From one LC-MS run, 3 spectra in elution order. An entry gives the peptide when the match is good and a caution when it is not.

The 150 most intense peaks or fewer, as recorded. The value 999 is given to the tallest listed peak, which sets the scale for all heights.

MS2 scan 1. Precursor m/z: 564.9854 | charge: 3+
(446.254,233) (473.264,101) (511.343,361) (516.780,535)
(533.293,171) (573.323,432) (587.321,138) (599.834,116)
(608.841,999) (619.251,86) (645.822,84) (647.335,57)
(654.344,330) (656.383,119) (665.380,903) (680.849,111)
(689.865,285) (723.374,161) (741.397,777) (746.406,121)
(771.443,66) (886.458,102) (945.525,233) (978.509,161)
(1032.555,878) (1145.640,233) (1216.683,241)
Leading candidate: SYLIAISGEKK[Carbamidomethyl]PAMK
Confidence in the match: less likely, 15%
Other possibilities: SYLIAISGEK[Carbamidomethyl]KPAMK [less likely, 15%]
The doubt is over which residue is modified.
Precursor neutral mass: 1691.934 Da
Fragment annotation for the first candidate: y(8)²⁺ at 473.264 | y(9)²⁺ at 516.780 | y(10)²⁺ at 573.323 | y(11)-H2O²⁺ at 599.834 | y(11)²⁺ at 608.841 | y(12)-H2O²⁺ at 656.383 | y(12)²⁺ at 665.380 | y(8) at 945.525 | y(9) at 1032.555 | y(10) at 1145.640 | y(11) at 1216.683

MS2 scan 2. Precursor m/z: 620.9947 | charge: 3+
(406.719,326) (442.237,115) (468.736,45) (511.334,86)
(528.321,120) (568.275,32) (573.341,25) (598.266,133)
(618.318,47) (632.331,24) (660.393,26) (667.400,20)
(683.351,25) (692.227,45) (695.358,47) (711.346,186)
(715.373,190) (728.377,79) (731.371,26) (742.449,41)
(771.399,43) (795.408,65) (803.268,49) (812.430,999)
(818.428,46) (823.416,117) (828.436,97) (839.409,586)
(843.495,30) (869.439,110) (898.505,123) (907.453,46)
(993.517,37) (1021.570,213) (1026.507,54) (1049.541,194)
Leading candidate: no reliable match
Precursor neutral mass: 1859.962 Da

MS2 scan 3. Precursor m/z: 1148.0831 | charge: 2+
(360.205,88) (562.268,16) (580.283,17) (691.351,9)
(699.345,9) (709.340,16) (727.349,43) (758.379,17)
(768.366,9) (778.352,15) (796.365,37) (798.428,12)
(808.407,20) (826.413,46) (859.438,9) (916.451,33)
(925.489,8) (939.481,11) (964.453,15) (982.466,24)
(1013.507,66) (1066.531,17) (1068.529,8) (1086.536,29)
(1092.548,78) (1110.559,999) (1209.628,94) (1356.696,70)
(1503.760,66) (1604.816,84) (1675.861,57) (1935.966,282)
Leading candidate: M[Oxidation]LVPYATFFVPPGTGGGGGGTPAK
Confidence in the match: highly likely, 90%
Chemical formula: C106H159N25O30S | Precursor neutral mass: 2294.152 Da
Fragment annotation: internal PYATF at 580.283 | b(6) at 691.351 | internal PYATFF at 727.349 | y(10) at 758.379 | y(11) at 859.438 | y(12) at 916.451 | y(13) at 1013.507 | b(9)-H2O at 1068.529 | b(9) at 1086.536 | y(14)-H2O at 1092.548 | y(14) at 1110.559 | y(15) at 1209.628 | y(16) at 1356.696 | y(17) at 1503.760 | y(18) at 1604.816 | y(19) at 1675.861 | y(21) at 1935.966

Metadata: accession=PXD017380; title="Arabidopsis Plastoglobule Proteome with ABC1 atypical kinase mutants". Taxonomy: Arabidopsis thaliana. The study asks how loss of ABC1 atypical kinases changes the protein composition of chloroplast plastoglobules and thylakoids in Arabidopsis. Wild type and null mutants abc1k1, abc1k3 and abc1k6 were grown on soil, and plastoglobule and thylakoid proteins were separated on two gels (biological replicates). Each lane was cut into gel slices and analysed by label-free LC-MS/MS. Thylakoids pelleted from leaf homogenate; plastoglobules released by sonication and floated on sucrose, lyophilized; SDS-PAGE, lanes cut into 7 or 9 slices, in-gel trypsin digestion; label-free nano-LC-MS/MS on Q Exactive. The peptides result from digestion with trypsin. Acquisition was done on Q Exactive.